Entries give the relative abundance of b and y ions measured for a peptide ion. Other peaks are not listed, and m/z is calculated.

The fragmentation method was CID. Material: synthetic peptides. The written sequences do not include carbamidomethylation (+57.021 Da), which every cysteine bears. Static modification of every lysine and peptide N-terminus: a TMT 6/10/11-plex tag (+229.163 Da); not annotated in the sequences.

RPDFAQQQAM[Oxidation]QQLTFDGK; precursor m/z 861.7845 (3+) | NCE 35
299.679	11	b3^2
376.276	16	y1
386.271	11	b1
433.297	89	y2
536.790	5	b7^2
548.324	32	y3
598.351	58	b3
600.820	21	b8^2
636.338	26	b9^2
695.393	58	y4
709.856	21	b10^2
745.419	11	b4
756.390	11	y11^2
773.885	16	b11^2
796.440	100	y5
816.457	21	b5
820.419	11	y12^2
837.915	74	b12^2
894.457	47	b13^2
909.524	47	y6
944.515	47	b6
993.501	16	y15^2
1018.515	21	b15^2
1037.583	16	y7
1072.574	16	b7
1076.028	100	b16^2
1099.541	16	y17^2
1165.641	11	y8
1200.632	11	b8
1271.669	11	b9
1312.677	11	y9

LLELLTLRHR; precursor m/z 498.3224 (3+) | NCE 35
175.119	20	y1
291.185	1	y4^2
312.178	7	y2
341.709	2	y5^2
343.254	4	b1
398.251	1	y6^2
454.793	66	y7^2
456.338	25	b2
468.279	4	y3
519.314	2	y8^2
575.856	5	y9^2
581.363	2	y4
585.381	33	b3
591.395	36	b8^2
659.924	100	b9^2
682.411	4	y5
698.465	15	b4
811.549	4	b5
912.597	3	b6

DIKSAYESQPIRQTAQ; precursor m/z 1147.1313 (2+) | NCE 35
345.197	3	b1
458.281	1	b2
603.321	2	y5
740.906	2	b9^2
813.458	13	y7
815.539	9	b3
845.974	2	b11^2
902.571	6	b4
918.494	5	y14^2
924.025	12	b12^2
941.516	1	y8
973.608	7	b5
975.036	100	y15^2
988.054	4	b13^2
1028.548	20	y9
1038.578	11	b14^2
1074.097	32	b15^2
1136.672	3	b6
1157.591	3	y10
1265.714	17	b7
1320.654	5	y11
1352.746	3	b8
1391.691	5	y12
1478.723	11	y13
1480.805	11	b9
1690.942	2	b11
1835.981	2	y14
1949.065	3	y15